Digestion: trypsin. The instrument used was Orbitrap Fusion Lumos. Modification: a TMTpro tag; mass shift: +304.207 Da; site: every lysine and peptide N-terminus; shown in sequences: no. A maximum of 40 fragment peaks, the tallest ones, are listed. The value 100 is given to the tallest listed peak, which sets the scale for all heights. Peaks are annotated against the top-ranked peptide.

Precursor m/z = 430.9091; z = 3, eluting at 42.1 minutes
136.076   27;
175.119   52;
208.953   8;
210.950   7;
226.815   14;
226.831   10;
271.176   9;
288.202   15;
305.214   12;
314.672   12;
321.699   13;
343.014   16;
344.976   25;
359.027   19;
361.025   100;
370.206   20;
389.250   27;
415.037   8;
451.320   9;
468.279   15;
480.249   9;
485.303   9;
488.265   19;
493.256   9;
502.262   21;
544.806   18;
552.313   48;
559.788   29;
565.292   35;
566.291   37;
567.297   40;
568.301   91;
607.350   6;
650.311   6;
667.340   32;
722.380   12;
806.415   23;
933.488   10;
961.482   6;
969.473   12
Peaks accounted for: 175.119 is y1 +R; 288.202 is y2 +L; 389.250 is y3 +T; 552.313 is y4 +Y; 667.340 is y5 +D; 468.279 is b1 +Y; 370.206 is b3++ +RD; 502.262 is b5++ +YT; 271.176 is y2-NH3; 650.311 is y5-NH3; 806.415 is y6-NH3; 607.350 is b2-NH3; 722.380 is b3-NH3; 493.256 is b5-H2O++; 136.076 is imm Y; 305.214 is intact tag
Peptide: YRDYTLR (prob. 0.99)
PTMs: only the fixed ones
Formula: C52[13C]7H92N14[15N]2O16
Calculated monoisotopic mass: 1289.7053 Da
Explained intensity: 37%
Backbone bonds with an ion: 6 of 6
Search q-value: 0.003
Order not fixed by the main ion series: none